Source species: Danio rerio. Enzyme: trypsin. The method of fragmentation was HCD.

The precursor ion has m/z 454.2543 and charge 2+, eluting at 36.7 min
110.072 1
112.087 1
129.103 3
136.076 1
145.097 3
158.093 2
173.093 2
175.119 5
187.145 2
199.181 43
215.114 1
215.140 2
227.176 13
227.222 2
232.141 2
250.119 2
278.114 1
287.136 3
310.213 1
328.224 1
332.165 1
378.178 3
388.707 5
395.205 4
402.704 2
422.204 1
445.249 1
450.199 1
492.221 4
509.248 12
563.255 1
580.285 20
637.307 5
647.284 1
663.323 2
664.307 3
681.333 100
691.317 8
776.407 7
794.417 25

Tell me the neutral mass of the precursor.
Mass (neutral) 906.494 Da, computed as (m/z − 1.00728) × 2.

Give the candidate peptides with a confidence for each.
ILTANYGR 0.99

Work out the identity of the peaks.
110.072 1 ?
112.087 1 immonium R-NH3
129.103 3 ?
136.076 1 immonium Y
145.097 3 int TA-CO
158.093 2 y_1-NH3
173.093 2 int TA
175.119 5 y_1
187.145 2 int LT-CO
199.181 43 a_2
215.114 1 y_2-NH3
215.140 2 int LT
227.176 13 b_2
227.222 2 ?
232.141 2 y_2
250.119 2 int NY-CO
278.114 1 int NY
287.136 3 int TAN
310.213 1 b_3-H2O
328.224 1 b_3
332.165 1 y_6-H2O 2+
378.178 3 y_3-NH3
388.707 5 y_7-H2O 2+
395.205 4 y_3
402.704 2 ?
422.204 1 ?
445.249 1 prec-H2O 2+
450.199 1 int TANY
492.221 4 y_4-NH3
509.248 12 y_4
563.255 1 y_5-NH3
580.285 20 y_5
637.307 5 ?
647.284 1 ?
663.323 2 y_6-H2O
664.307 3 y_6-NH3
681.333 100 y_6
691.317 8 ?
776.407 7 y_7-H2O
794.417 25 y_7

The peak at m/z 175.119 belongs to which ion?
m/z 175.119 is assigned as y_1, that is, the last residue (R), charge 1+.

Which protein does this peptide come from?
Uncharacterized protein LOC798111 precursor (si:dkeyp-98a7.8, A0A8M1NUL3), residues 52 to 59.

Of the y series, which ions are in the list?
y1, y2, y3, y4, y5, y6 and y7.

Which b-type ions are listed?
b2 and b3.